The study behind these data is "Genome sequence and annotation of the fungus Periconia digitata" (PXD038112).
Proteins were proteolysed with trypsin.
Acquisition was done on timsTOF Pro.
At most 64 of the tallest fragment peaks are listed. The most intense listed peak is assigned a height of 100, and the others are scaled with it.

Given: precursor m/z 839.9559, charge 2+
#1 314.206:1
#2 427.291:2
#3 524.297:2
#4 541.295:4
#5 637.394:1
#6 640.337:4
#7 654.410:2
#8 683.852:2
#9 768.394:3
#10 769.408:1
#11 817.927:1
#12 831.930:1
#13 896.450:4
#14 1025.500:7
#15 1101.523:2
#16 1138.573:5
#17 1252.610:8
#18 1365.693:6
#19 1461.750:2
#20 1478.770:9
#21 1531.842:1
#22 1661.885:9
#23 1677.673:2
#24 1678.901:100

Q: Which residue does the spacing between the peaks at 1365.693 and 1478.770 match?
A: A difference of 113.077 is observed; it matches leucine or isoleucine (L/I), residue mass 113.084.

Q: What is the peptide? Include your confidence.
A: {"SLLLNLEQQVEQHK": 0.99}

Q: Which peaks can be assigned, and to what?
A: 640.337 is y5, 768.394 is y6, 896.450 is y7, 1025.500 is y8, 1138.573 is y9, 1252.610 is y10, 1365.693 is y11, 1478.770 is y12, 314.206 is b3, 427.291 is b4, 654.410 is b6, 1461.750 is y12-NH3, 524.297 is b5-NH3, 637.394 is b6-NH3, 1678.901 is precursor

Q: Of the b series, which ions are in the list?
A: b3, b4 and b6.